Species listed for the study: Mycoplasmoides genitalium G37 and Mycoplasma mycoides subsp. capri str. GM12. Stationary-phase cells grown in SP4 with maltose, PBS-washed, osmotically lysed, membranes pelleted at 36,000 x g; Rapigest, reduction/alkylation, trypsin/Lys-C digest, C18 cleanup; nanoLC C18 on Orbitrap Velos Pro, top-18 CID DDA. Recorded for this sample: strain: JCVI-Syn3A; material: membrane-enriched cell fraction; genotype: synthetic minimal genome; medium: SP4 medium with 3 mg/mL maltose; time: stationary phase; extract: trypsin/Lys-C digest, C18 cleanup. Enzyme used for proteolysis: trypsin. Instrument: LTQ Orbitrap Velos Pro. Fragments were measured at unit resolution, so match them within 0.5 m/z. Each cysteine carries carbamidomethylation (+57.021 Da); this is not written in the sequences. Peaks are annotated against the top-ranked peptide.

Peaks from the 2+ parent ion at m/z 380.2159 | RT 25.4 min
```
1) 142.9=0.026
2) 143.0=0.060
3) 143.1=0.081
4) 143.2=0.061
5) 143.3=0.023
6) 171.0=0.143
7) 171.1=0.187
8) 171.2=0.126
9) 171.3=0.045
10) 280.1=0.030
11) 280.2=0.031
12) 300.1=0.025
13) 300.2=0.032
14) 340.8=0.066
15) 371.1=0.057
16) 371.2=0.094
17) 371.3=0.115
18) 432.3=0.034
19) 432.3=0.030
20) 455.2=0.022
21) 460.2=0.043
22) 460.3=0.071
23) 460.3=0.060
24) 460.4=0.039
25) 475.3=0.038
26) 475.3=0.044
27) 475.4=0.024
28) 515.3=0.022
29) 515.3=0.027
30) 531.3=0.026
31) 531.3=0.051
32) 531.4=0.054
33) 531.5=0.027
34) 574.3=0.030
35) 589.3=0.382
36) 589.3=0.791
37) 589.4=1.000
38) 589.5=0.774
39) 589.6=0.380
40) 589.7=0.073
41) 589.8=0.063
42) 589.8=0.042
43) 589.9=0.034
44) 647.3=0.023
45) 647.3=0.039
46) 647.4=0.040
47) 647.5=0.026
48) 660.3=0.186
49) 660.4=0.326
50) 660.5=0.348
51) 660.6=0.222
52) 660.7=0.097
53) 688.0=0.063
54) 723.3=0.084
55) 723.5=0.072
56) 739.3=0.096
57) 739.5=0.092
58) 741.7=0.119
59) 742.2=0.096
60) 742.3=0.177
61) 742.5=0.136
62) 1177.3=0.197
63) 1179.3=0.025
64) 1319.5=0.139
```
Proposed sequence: not identified
Precursor neutral mass: 758.417 Da